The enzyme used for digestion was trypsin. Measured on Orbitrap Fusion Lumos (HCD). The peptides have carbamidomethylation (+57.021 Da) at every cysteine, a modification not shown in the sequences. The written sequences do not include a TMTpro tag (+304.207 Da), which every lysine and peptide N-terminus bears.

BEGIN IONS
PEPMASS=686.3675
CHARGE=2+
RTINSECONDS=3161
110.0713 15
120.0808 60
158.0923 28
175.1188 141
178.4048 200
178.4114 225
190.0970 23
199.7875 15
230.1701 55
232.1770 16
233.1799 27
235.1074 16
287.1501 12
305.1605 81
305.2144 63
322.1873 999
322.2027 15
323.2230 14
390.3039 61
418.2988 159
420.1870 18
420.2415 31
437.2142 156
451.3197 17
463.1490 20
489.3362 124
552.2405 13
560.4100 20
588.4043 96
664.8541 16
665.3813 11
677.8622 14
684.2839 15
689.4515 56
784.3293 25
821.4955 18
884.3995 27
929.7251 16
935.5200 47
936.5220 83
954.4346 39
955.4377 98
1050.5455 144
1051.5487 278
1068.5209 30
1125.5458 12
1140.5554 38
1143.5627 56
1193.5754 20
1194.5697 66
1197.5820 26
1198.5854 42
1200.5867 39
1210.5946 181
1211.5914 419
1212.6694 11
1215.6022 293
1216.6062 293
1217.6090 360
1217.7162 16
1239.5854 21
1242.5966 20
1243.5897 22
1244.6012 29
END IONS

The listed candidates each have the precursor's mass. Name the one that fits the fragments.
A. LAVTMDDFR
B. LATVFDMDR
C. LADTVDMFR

The answer is A, LAVTMDDFR. b and y ions matched in the spectrum: 12 for A, 5 for B and 6 for C.

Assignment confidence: confident, 99%
Labelled peaks: 175.1188 is y1+, 322.1873 is y2+, 437.2142 is y3+, 552.2405 is y4+, 784.3293 is y6+, 954.4346 is y8+, 418.2988 is b1+, 489.3362 is b2+, 588.4043 is b3+, 689.4515 is b4+, 935.5200 is b6+, 1050.5455 is b7+, 158.0923 is y1-NH3+, 305.1605 is y2-NH3+, 420.1870 is y3-NH3+, 390.3039 is a1+, 560.4100 is a3+, 463.1490 is TMDD internal, 120.0808 is Imm-F, 305.2144 is intact tag